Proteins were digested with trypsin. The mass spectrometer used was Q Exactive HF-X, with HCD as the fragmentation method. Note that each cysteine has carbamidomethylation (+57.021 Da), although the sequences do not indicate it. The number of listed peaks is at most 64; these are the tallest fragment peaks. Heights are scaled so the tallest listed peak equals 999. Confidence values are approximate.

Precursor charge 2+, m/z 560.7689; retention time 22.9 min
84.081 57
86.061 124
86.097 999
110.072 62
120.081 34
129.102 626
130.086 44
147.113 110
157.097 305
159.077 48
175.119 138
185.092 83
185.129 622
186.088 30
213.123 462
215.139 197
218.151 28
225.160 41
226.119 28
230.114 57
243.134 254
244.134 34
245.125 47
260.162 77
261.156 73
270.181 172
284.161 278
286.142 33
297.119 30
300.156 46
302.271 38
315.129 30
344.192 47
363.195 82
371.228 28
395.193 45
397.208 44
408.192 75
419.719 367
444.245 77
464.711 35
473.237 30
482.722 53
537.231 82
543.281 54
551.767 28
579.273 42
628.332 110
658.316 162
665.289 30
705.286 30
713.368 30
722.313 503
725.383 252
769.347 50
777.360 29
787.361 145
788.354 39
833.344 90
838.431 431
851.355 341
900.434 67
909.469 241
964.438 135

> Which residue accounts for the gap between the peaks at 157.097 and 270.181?
They sit 113.084 apart, and that matches leucine or isoleucine (L/I) (residue mass 113.084).

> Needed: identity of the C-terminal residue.
Residue: lysine (K).

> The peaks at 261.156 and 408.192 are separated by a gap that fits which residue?
Gap: 147.036 | Match: methionine (M) with oxidation | Residue mass: 147.035

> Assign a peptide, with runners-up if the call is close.
GVIEGQEM(+15.99)NK, probability 99%

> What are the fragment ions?
y1	147.113
y2	261.156
y3	408.192
y4	537.231
y5	665.289
y6	722.313
y7	851.355
y8	964.438
y8^2	482.722
b2	157.097
b3	270.181
y1-NH3	130.086
y3-CH4SO	344.192
y4-CH4SO	473.237
y6-CH4SO	658.316
y6-NH3	705.286
y7-CH4SO	787.361
y7-H2O	833.344
a2	129.102
parent-H2O^2	551.767
int(GQ)	186.088
int(IE-CO)	215.139
int(IE)	243.134
int(EGQ-H2O)	297.119
int(IEG)	300.156
int(EGQ)	315.129
immonium K-NH3	84.081
immonium L/I	86.097

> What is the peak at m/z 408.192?
The peak at m/z 408.192 is assigned to y3, which represents the last 3 residues (MNK), charge 1+.

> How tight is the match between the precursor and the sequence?
The theoretical m/z is 560.7688, which gives an error of +0.2 ppm.